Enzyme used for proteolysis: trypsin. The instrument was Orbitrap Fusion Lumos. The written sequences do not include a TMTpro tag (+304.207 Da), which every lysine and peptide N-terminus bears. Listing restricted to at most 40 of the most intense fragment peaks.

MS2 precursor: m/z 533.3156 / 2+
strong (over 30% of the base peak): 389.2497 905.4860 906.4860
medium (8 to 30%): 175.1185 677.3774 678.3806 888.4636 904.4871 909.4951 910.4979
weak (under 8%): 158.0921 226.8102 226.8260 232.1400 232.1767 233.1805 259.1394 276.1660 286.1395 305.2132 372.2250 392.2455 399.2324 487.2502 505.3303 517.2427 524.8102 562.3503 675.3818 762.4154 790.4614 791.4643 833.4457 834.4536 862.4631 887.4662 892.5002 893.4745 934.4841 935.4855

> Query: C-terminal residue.
R = arginine.

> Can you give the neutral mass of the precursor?
Mass (neutral) 1064.617 Da, computed as (m/z − 1.00728) × 2.

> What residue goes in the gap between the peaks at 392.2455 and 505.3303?
A difference of 113.0848 is observed; it matches leucine or isoleucine (L/I), residue mass 113.0841.

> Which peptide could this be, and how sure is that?
SLGDITR (0.99)

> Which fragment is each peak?
389.2497 = y3+, 677.3774 = b4+, 175.1185 = y1+, 259.1394 = y2-NH3+, 392.2455 = b1+, 158.0921 = y1-NH3+, 790.4614 = b5+, 276.1660 = y2+, 305.2132 = cleaved tag, 562.3503 = b3+, 505.3303 = b2+, 487.2502 = y4-NH3+, 372.2250 = y3-NH3+, 286.1395 = int. LGD

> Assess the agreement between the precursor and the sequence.
The calculated m/z comes out at 533.3148, for an error of +1.5 ppm.

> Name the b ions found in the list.
b1, b2, b3, b4 and b5.

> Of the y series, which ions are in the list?
y1, y2 and y3.

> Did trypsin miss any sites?
Zero.